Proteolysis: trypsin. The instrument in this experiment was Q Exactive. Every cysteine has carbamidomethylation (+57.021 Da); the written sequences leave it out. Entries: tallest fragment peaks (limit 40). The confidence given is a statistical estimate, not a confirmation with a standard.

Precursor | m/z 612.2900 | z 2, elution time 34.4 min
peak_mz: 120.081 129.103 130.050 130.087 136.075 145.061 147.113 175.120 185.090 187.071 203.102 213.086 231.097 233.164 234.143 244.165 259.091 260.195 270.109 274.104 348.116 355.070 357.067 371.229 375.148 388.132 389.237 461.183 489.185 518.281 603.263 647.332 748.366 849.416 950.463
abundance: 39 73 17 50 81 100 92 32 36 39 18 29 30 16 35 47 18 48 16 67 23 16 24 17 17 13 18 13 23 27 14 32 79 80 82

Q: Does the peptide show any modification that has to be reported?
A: No.

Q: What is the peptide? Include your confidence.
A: SGETTTEEEIK
Reliability: 90%
Close rivals: none found

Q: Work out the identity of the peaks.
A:
- 147.113: y1
- 260.195: y2
- 389.237: y3
- 518.281: y4
- 647.332: y5
- 748.366: y6
- 849.416: y7
- 950.463: y8
- 145.061: b2
- 274.104: b3
- 375.148: b4
- 129.103: y1-H2O
- 130.087: y1-NH3
- 371.229: y3-H2O
- 185.090: int TT-H2O
- 187.071: int GE
- 203.102: int TT
- 213.086: int ET-H2O
- 231.097: int ET
- 259.091: int EE
- 388.132: int EEE
- 461.183: int TTEE